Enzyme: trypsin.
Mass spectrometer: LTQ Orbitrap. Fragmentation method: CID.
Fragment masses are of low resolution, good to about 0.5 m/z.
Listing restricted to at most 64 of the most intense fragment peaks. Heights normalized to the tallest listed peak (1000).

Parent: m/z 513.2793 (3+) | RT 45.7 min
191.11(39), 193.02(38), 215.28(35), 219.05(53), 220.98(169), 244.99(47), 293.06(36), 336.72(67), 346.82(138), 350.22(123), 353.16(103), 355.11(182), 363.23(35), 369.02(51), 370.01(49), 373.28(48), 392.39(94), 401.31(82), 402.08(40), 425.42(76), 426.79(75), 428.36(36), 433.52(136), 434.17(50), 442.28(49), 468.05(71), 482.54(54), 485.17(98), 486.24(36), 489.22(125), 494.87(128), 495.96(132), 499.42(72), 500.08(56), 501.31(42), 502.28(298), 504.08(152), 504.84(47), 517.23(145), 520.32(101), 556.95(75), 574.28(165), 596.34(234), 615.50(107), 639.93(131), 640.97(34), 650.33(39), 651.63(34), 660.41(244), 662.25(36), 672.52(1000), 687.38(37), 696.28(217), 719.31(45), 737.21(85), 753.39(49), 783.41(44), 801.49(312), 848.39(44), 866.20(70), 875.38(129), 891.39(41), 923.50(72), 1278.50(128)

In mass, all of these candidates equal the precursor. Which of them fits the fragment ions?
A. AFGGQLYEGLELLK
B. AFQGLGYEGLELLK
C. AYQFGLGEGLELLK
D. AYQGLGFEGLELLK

Candidate B: AFQGLGYEGLELLK.

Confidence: 0.99
Fragment ions:
- 672.52: y6
- 801.49: y7
- 502.28: y4
- 660.41: y12(2+)
- 596.34: y11(2+)
- 696.28: b13(2+)
- 355.11: y3-H2O
- 574.28: b6
- 517.23: b5
- 433.52: b8(2+)
- 639.93: b12(2+)
- 1278.50: b12
- 489.22: a5
- 615.50: y5
- 485.17: y4-NH3
- 392.39: y7-H2O(2+)
- 737.21: b7
- 401.31: y7(2+)
- 923.50: b9
- 866.20: b8
- 336.72: y6(2+)
- 219.05: b2
- 373.28: y3
- 719.31: b7-H2O
- 783.41: y7-H2O
- 848.39: b8-H2O
- 191.11: a2
- 687.38: b13-H2O(2+)
- 486.24: y4-NH3 M+1